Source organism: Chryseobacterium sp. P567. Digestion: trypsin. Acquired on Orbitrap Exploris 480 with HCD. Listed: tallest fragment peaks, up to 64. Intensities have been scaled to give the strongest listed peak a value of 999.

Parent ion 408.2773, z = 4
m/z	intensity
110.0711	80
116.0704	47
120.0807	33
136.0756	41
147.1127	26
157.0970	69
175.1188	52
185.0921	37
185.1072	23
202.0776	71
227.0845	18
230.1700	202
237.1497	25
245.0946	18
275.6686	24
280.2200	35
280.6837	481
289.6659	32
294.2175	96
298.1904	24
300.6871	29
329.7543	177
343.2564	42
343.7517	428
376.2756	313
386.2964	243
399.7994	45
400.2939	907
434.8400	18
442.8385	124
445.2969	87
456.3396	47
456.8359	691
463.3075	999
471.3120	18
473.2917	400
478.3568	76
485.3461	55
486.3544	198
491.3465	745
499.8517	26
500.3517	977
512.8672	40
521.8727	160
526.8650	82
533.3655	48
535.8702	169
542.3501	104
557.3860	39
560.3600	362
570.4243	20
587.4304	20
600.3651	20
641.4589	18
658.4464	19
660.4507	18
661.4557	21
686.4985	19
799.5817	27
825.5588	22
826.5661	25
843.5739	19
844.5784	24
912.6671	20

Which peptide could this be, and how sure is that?
(+229.16)-K(+229.16)VILSAPSK(+229.16) (prob. 99%)

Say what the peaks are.
463.31 → y2
500.35 → b5++
400.29 → b3++
491.35 → b5-H2O++
456.84 → b4++
280.68 → y3++
343.75 → b2++
560.36 → y3
376.28 → y1
230.17 → intact tag
535.87 → b6++
542.35 → y3-H2O
294.22 → b1++
445.30 → y2-H2O
526.87 → b6-H2O++
157.10 → internal-PS-CO
185.09 → internal-PS
799.58 → b3
587.43 → b1
912.67 → b4
686.50 → b2

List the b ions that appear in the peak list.
b1, b2, b3, b4, b5 and b6.

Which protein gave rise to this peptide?
Glyceraldehyde-3-phosphate dehydrogenase (AOB46_06900, A0A0N0IX60, Chryseobacterium indologenes), residues 117 to 125 (other genes whose proteins hold it: 3).

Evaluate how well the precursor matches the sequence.
The m/z should be 408.2772 in theory, so the error is +0.2 ppm.